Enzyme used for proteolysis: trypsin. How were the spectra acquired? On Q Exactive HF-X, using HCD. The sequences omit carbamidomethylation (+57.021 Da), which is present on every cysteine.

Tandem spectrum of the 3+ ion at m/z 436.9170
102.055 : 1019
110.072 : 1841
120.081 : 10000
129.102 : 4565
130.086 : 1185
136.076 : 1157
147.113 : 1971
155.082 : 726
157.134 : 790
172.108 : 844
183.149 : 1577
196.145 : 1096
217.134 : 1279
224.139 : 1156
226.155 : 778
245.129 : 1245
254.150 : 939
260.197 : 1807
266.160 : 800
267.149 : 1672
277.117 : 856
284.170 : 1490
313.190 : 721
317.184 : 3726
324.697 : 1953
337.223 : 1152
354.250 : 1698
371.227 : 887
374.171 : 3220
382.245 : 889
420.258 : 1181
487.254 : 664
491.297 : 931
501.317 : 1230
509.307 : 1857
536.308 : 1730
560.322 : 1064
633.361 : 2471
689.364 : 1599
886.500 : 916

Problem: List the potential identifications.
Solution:
1) FFKPGVPFEIK: 0.99

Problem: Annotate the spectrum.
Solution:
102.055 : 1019 immonium E
110.072 : 1841 n/a
120.081 : 10000 immonium F
129.102 : 4565 y1-18
130.086 : 1185 y1-17
136.076 : 1157 n/a
147.113 : 1971 y1
155.082 : 726 n/a
157.134 : 790 n/a
172.108 : 844 n/a
183.149 : 1577 n/a
196.145 : 1096 n/a
217.134 : 1279 n/a
224.139 : 1156 n/a
226.155 : 778 n/a
245.129 : 1245 n/a
254.150 : 939 int(PGV)
260.197 : 1807 y2
266.160 : 800 n/a
267.149 : 1672 a2
277.117 : 856 n/a
284.170 : 1490 n/a
313.190 : 721 n/a
317.184 : 3726 y5^2
324.697 : 1953 n/a
337.223 : 1152 n/a
354.250 : 1698 n/a
371.227 : 887 y3-18
374.171 : 3220 int(PFE)
382.245 : 889 int(KPGV)
420.258 : 1181 n/a
487.254 : 664 int(PFEI)
491.297 : 931 n/a
501.317 : 1230 n/a
509.307 : 1857 n/a
536.308 : 1730 y4
560.322 : 1064 n/a
633.361 : 2471 y5
689.364 : 1599 n/a
886.500 : 916 y8

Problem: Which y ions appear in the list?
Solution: y1, y2, y4, y5 and y8.